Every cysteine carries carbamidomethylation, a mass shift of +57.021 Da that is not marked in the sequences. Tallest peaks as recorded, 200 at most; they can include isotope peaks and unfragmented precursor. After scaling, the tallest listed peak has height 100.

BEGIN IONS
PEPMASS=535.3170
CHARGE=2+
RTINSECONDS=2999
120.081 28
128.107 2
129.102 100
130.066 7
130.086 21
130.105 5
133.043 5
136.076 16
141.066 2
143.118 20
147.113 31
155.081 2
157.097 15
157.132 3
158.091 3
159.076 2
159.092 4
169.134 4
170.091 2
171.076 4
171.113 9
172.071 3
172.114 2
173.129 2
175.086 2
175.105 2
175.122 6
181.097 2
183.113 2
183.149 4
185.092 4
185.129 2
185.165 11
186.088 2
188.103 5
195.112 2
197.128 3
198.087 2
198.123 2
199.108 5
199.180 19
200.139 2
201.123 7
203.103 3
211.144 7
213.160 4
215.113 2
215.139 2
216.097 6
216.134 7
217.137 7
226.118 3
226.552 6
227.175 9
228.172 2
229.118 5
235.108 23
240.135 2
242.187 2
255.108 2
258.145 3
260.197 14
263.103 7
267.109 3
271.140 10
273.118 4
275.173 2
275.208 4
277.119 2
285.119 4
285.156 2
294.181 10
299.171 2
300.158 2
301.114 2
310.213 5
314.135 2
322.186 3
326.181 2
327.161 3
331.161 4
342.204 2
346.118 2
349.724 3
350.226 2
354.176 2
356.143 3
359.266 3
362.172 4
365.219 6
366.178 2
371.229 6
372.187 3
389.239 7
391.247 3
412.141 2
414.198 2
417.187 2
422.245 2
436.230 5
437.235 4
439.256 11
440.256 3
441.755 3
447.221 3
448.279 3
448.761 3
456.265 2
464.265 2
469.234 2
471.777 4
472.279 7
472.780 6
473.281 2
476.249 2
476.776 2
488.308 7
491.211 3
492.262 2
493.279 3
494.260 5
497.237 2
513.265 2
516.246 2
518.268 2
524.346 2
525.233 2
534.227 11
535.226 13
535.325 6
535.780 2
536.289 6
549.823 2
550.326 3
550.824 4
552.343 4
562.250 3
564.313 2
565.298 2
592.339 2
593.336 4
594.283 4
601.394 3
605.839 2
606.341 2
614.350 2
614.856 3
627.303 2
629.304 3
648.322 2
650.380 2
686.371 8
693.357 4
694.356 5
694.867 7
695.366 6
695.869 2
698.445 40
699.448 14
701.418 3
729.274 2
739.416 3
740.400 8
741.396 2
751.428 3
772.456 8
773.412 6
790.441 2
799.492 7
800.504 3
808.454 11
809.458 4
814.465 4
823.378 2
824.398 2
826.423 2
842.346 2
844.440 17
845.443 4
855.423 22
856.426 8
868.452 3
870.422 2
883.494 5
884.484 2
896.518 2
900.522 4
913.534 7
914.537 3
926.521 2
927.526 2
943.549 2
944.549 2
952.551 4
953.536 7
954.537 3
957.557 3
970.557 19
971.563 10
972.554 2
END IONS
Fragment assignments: 129.102 (a2), 130.086 (y1-NH3), 130.105 (a2 isotope), 147.113 (y1), 157.097 (b2), 242.187 (y2-H2O), 255.108 (internal-GNT-H2O), 260.197 (y2), 271.140 (b3), 273.118 (internal-GNT), 310.213 (internal-PLV), 342.204 (internal-LVE), 349.724 (y6^2+), 350.226 (y6^2+ isotope), 354.176 (b4-H2O), 371.229 (y3-H2O), 372.187 (b4), 389.239 (y3), 391.247 (y7-H2O^2+), 439.256 (internal-PLVE), 440.256 (internal-PLVE isotope), 448.761 (y8-NH3^2+), 476.776 (y9-H2O^2+), 488.308 (y4), 552.343 (internal-PLVEL), 564.313 (b6-H2O), 565.298 (b6-NH3), 601.394 (y5), 698.445 (y6), 699.448 (y6 isotope), 799.492 (y7), 913.534 (y8), 914.537 (y8 isotope), 952.551 (y9-H2O), 953.536 (y9-NH3), 954.537 (y9-NH3 isotope), 970.557 (y9), 971.563 (y9 isotope)
Suggested sequence: VGNTPLVELK
Reliability: near certain
Modified residues: none; Molecular formula: C48H84N12O15; Theoretical neutral mass: 1068.6179 Da; Mass error: +1.4 ppm; Intensity explained: 35%; From protein: Cysteine synthase (Ferpe_1992, H9UEU7); Position in protein: 61-70; Stretches of unproven order: none

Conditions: The sample material stems from Fervidobacterium pennivorans DSM 9078. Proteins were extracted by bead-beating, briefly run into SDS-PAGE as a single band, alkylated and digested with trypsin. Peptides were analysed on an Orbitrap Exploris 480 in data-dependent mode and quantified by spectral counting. Peptides were produced with trypsin as the protease. The instrument in this experiment was Orbitrap Exploris 480.